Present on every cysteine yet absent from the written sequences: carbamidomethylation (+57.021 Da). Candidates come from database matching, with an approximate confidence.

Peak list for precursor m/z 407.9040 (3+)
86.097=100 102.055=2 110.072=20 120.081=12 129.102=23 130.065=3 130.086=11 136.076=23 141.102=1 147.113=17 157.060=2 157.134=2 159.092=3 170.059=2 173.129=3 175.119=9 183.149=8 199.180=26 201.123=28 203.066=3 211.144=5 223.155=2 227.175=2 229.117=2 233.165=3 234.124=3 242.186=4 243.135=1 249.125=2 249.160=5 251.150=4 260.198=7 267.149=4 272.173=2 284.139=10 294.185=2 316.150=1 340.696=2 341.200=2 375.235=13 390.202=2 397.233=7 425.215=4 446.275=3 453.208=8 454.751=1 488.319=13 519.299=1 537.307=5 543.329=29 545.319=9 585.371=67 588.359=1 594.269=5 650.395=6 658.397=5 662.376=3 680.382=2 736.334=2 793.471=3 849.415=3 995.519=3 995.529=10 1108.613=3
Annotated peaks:
147.113	y1 +K
260.198	y2 +L
446.275	y3 +W
543.329	y4 +P
680.382	y5 +H
340.696	y5 2+
793.471	y6 +L
397.233	y6 2+
454.751	y7 2+ +D
995.529	y8 +S
1108.613	y9 +I
227.175	b2 +LI
129.102	y1-H2O
130.086	y1-NH3
242.186	y2-H2O
199.180	a2
173.129	IS-CO internal
201.123	IS internal
203.066	SD internal
223.155	LH-CO internal
229.117	DL internal
251.150	LH internal
284.139	PW internal
316.150	ISD internal
453.208	SDLH internal
86.097	immonium L/I
110.072	immonium H
159.092	immonium W
Interpretation: LISDLHPWLK
Reliability: 99%
Modified residues: none; Formula: C59H92N14O14; Bond coverage: 9 of 9; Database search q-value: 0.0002; Protein: N-acetyl-gamma-glutamyl-phosphate reductase (argC, A0A6S5JYZ5); Organism: Enterobacter cloacae

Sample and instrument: The biological source of the sample is Enterobacter cloacae. Cells treated overnight with probe plus NV716 were bead-lysed, clicked to desthiobiotin-PEG3-azide and enriched on streptavidin. Proteins ran briefly into a NuPAGE gel and were trypsin digested. LC-MS/MS ran on a Q Exactive Plus with HCD, label-free quantification. Sample conditions: strain: ATCC 23355; material: cell lysate; extract: streptavidin enrichment of click-labelled proteins. Digestion of the proteins employed trypsin. Spectra from Q Exactive Plus. Fragments with a clear isotope pattern were recalculated as singly charged ions.